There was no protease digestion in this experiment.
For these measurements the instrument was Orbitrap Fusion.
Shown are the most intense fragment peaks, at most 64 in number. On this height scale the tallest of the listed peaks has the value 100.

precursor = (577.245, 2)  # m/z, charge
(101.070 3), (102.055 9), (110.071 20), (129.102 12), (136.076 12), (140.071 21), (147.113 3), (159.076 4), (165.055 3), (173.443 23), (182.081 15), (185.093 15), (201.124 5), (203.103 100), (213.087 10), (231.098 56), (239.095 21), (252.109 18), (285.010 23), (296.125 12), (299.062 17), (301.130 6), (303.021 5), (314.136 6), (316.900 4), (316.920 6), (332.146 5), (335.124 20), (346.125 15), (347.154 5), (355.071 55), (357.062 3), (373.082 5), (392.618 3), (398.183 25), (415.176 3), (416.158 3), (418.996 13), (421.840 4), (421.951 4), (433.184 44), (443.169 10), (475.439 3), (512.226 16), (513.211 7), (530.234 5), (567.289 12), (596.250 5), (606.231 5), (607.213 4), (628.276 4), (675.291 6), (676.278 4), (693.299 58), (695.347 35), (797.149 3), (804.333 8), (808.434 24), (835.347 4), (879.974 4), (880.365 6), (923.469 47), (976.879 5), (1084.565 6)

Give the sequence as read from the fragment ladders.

The precursor sits at m/z 577.245 with charge 2+, so the neutral mass is 1152.475 Da.

y series, read from the C-terminus, beginning at water plus a proton (19.018):
y1 182.081: +163.063 = Y
y2 296.125: +114.044 = N
y3 433.184: +137.059 = H
y4 596.250: +163.066 = Y
y5 693.299: +97.049 = P
Mass difference, last y ion to MH+: 460.18 = a gap of unknown composition

b series | from N-terminus | start H+ (1.007):
b2 231.098: +230.091 = a gap that could be E + T, or M + V
b3 332.146: +101.048 = T

Given the precursor mass, the b ion at 332.146 and the y ion at 693.299 break bonds that are 129.05 apart: E

Sequence with mass gaps: [230.091 Da]TEPYHNY.

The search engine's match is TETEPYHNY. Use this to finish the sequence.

TE weighs 230.090, for the gap of 230.091.
Calculated mass 1152.472 Da; observed 1152.475 Da.

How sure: very strong
Fragment ions: 203.103 -> a(2) | 693.299 -> y(5) | 231.098 -> b(2) | 433.184 -> y(3) | 398.183 -> internal-PYH | 110.071 -> imm(H) | 252.109 -> internal-HN | 512.226 -> internal-PYHN | 182.081 -> y(1) | 136.076 -> imm(Y) | 296.125 -> y(2) | 213.087 -> b(2)-H2O | 102.055 -> imm(E) | 804.333 -> y(6)-H2O | 314.136 -> b(3)-H2O | 301.130 -> internal-YH | 347.154 -> y(5)++ | 596.250 -> y(4) | 332.146 -> b(3) | 676.278 -> y(5)-NH3 | 415.176 -> y(3)-H2O | 416.158 -> y(3)-NH3